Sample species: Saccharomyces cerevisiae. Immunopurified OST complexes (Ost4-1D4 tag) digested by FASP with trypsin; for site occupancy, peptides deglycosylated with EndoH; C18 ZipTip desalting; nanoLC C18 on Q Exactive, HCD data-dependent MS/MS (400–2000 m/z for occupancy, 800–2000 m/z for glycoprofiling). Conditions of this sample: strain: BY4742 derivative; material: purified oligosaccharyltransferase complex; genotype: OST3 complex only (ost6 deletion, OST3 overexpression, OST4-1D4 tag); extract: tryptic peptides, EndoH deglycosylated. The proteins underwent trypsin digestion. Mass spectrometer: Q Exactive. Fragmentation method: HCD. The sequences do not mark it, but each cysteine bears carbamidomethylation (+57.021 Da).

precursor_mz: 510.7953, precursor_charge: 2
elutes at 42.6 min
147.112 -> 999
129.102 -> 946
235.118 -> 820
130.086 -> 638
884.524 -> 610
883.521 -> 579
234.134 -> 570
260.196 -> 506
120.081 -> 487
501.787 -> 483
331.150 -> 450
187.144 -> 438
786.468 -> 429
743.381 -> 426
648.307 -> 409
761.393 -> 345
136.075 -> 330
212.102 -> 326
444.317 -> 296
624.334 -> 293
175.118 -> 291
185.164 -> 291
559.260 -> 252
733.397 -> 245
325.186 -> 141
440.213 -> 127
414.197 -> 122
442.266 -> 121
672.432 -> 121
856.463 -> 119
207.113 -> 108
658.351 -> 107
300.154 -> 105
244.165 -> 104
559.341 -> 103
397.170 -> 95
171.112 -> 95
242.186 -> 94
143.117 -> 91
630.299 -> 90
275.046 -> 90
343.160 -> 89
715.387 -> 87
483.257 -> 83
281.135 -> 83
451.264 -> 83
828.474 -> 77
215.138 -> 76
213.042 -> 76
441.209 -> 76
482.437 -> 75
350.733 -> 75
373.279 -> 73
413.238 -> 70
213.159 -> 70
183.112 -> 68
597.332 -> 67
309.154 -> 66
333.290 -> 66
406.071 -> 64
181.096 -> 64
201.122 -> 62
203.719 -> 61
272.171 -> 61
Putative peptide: HPNIDALLK
Match confidence: 0.99
Elemental formula: C46H77N13O13
Precursor error: -0.3 ppm
Matched intensity: 70%
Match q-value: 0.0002
Neutral mass: 1019.576 Da
Residues the ladder does not order: none
Fragment assignments: 129.102 y1-H2O; 130.086 y1-NH3; 147.112 y1; 212.102 PN internal; 235.118 b2; 242.186 y2-H2O; 260.196 y2; 300.154 IDA internal; 325.186 PNI internal; 331.150 b3-H2O; 343.160 NID internal; 373.279 y3; 413.238 IDAL internal; 414.197 NIDA internal; 440.213 PNID internal; 442.266 y8^2+; 444.317 y4; 501.787 precursor-H2O^2+; 559.260 b5-H2O; 559.341 y5; 624.334 PNIDAL internal; 630.299 b6-H2O; 648.307 b6; 672.432 y6; 733.397 a7; 743.381 b7-H2O; 761.393 b7; 786.468 y7; 856.463 b8-H2O; 883.521 y8; 884.524 y8 M+1